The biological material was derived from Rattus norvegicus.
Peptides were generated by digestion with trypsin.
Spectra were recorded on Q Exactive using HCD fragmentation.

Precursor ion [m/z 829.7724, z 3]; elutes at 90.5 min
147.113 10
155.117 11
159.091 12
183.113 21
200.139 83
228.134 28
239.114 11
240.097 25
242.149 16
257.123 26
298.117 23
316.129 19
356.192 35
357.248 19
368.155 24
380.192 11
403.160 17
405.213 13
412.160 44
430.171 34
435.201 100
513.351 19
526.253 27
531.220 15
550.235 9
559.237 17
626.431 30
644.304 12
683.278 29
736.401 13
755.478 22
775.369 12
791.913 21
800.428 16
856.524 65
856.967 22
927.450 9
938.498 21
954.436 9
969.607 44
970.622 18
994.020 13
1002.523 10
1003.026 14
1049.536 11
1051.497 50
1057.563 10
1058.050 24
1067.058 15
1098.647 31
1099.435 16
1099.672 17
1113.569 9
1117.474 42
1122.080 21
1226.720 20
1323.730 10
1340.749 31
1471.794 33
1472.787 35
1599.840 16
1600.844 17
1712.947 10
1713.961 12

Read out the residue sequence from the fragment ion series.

The precursor is at m/z 829.7724, its charge is 3+, and its neutral mass is 2486.295 Da.

The y series goes from the C-terminus, and its starting value is water plus a proton (19.018):
y1 147.113: +128.095 = K
y3 357.248: +210.135 = a gap that may be L/I + P (this step gives no order)
y4 513.351: +156.103 = R
y5 626.431: +113.080 = L/I
y6 755.478: +129.047 = E
y7 856.524: +101.046 = T
y8 969.607: +113.083 = L/I
y9 1098.647: +129.040 = E
y10 1226.720: +128.073 = Q
y11 1340.749: +114.029 = N
y12 1471.794: +131.045 = M
y13 1599.840: +128.046 = Q
What remains between the final y ion and the whole peptide (MH+)? 887.46 = an unresolved gap

b series | from N-terminus | start H+ (1.007):
b2 228.134: +227.127 = a gap that may be A + R, or L/I + N, or Q + V (this step gives no order)
b3 356.192: +128.058 = Q
b? 775.369: +419.177 = an unresolved gap

Joining the ladders at b 775.369 and y 1599.840: 113.10 = L/I

These steps get as far as [227.127]Q[419.177]LQMNQELTELR[210.135]K, leaving the gaps open. L is written for L/I.

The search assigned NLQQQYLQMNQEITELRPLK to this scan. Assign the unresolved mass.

227.127 Da is NL, whose residues add up to 227.127.
419.177 Da is QQY, whose residues add up to 419.180.
210.135 Da is PL, whose residues add up to 210.137.
The peptide's calculated mass is 2486.295 Da.

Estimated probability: 99%
Labelled peaks: 147.113 [y1] | 357.248 [y3] | 513.351 [y4] | 626.431 [y5] | 755.478 [y6] | 856.524 [y7] | 969.607 [y8] | 1098.647 [y9] | 1226.720 [y10] | 1340.749 [y11] | 1471.794 [y12] | 736.401 [y12^2] | 1599.840 [y13] | 800.428 [y13^2] | 1712.947 [y14] | 856.967 [y14^2] | 938.498 [y15^2] | 1002.523 [y16^2] | 228.134 [b2] | 356.192 [b3] | 775.369 [b6] | 1323.730 [y11-NH3] | 791.913 [y13-NH3^2] | 994.020 [y16-NH3^2] | 1057.563 [y17-H2O^2] | 1058.050 [y17-NH3^2] | 1122.080 [y18-NH3^2] | 200.139 [a2] | 242.149 [int. LQ] | 257.123 [int. QQ] | 405.213 [int. QYL] | 1003.026 [y16^2 M+1] | 1472.787 [y12 M+1] | 1600.844 [y13 M+1] | 1713.961 [y14 M+1]